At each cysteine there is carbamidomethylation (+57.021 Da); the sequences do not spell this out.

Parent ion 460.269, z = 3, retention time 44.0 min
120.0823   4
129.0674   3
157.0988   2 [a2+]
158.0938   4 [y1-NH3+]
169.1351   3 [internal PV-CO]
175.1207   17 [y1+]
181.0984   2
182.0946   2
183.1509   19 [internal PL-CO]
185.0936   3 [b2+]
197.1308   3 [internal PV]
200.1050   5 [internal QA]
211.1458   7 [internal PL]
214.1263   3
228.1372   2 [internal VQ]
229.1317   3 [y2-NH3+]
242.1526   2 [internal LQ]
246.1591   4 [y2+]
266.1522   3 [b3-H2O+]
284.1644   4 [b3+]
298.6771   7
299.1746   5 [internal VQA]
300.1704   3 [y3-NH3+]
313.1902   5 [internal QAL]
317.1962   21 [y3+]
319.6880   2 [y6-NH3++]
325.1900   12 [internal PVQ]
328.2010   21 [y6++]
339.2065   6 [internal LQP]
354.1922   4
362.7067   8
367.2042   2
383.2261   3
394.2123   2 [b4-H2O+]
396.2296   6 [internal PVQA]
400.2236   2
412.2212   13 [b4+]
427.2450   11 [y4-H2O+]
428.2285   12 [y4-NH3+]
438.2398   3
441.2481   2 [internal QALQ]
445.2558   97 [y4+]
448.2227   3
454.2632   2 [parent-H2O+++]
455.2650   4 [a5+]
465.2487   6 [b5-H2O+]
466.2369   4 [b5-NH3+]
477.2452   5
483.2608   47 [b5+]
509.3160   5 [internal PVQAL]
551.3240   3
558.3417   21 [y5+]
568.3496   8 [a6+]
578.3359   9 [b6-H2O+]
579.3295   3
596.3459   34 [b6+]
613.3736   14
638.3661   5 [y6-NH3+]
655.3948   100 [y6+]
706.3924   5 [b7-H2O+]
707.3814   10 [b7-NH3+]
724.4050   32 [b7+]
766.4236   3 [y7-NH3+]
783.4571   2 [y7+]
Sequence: SPVQALQPLQAAR (0.99)
Modified residues: none | Theoretical neutral mass: 1377.7728 Da | Matched intensity: 89% | Bond coverage: 11 of 12 | Protein: Homologous recombination OB-fold protein (HROB, Q8N3J3) | Measured neutral mass: 1377.785 Da

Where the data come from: The biological material was derived from Homo sapiens. Cleaved with trypsin. Fragmentation used: HCD.